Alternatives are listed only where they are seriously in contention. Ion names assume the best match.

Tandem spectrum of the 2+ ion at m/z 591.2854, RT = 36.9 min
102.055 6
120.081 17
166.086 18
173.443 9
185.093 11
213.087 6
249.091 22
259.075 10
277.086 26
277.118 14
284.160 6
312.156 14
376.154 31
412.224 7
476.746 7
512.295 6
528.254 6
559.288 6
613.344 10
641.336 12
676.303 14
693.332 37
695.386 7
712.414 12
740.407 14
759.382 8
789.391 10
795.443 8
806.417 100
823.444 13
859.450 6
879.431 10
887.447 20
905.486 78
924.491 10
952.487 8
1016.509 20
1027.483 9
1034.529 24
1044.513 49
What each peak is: 102.06 immonium E, 120.08 immonium F, 166.09 y1, 213.09 b2-64, 249.09 a2, 259.08 b2-18, 277.09 b2, 277.12 y2-18, 312.16 b3-64, 376.15 b3, 512.30 int(IRNQ), 528.25 int(RNQE), 559.29 precursor-64(2+), 676.30 y5-17, 693.33 y5, 695.39 b6-64, 759.38 b6, 789.39 y6-17, 806.42 y6, 823.44 b7-64, 859.45 a7, 887.45 b7, 905.49 y7, 952.49 b8-64, 1016.51 y8-18, 1034.53 y8
Assignment: M(ox)EVIRNQEF (99%)
Share of listed intensity explained: 75%
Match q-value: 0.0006
Measured neutral mass: 1180.556 Da

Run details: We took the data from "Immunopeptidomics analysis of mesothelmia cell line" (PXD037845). Sample from Homo sapiens. The peptides under study were measured in the absence of a protease digestion step. MS instrument: Orbitrap Fusion.